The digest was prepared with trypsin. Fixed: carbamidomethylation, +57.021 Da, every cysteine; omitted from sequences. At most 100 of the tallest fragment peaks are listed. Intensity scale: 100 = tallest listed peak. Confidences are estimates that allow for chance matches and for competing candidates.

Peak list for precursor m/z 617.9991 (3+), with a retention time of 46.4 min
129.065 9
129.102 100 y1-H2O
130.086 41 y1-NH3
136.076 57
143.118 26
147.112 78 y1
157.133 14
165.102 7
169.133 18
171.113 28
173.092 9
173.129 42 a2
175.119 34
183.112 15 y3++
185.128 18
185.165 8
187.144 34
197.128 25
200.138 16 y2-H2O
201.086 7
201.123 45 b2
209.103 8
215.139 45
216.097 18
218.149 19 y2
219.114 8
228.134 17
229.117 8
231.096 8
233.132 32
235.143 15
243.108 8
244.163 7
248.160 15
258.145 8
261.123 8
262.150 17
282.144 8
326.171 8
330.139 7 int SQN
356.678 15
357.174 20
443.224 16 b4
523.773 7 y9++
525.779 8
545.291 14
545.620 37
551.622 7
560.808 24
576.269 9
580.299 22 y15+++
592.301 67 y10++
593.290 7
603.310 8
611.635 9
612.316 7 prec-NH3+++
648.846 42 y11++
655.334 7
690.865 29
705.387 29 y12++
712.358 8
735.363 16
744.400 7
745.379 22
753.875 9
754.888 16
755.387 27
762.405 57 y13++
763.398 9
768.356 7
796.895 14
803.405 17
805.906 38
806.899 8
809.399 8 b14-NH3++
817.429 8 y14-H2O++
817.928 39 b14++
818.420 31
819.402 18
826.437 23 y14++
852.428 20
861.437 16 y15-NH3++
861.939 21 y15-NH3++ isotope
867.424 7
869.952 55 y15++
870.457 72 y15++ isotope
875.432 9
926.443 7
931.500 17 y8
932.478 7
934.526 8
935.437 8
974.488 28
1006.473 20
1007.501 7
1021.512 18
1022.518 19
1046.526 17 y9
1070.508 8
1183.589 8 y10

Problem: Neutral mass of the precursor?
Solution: Result 1850.975 Da; calc: (m/z − 1.00728) × 3.

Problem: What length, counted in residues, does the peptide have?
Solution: Residue count: 16.

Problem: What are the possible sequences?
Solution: LSQNLLHDNQRPAFAK (99%)